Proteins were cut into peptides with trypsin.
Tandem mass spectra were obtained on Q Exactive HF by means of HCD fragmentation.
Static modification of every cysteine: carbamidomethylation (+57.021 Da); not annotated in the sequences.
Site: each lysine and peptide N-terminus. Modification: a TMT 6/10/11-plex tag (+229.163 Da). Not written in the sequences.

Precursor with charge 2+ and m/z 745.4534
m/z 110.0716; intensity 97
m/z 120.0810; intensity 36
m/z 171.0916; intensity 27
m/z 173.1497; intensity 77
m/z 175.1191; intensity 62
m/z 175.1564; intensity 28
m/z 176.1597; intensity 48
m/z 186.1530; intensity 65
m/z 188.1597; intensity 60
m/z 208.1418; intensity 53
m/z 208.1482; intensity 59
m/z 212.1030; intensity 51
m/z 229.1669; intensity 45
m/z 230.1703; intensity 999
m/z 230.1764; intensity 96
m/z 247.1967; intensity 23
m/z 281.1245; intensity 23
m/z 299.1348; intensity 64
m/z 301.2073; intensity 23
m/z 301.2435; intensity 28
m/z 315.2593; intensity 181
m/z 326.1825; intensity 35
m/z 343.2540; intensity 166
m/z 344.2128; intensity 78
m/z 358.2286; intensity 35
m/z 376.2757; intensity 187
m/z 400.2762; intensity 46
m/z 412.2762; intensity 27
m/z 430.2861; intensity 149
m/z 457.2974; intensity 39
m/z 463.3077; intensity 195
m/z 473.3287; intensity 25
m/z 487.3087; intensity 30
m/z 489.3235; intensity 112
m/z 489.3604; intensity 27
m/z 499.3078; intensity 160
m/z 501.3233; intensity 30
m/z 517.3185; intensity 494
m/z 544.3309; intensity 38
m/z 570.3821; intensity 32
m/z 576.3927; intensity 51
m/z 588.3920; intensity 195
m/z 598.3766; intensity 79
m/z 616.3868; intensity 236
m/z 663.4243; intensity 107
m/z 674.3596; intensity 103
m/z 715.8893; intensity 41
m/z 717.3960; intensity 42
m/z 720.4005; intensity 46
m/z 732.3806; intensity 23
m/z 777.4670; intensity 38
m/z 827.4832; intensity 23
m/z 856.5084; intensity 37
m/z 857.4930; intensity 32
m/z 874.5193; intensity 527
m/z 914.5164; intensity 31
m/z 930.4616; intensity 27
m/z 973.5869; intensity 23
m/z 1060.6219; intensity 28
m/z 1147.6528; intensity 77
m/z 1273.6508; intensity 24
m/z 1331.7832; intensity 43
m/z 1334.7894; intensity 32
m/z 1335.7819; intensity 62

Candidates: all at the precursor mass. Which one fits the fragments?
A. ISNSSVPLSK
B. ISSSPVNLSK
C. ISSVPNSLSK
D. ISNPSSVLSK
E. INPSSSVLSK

ISSVPNSLSK, option C.

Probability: 0.99
Identified fragments:
212.10  int. PN
230.17  whole tag
281.12  int. PNS-H2O
299.13  int. PNS
315.26  a1
343.25  b1
376.28  y1
412.28  b2-H2O
430.29  b2
463.31  y2
489.32  a3
499.31  b3-H2O
517.32  b3
576.39  y3
588.39  a4
598.38  b4-H2O
616.39  b4
663.42  y4
777.47  y5
827.48  b6
856.51  y6-H2O
857.49  y6-NH3
874.52  y6
914.52  b7
973.59  y7
1060.62  y8
1147.65  y9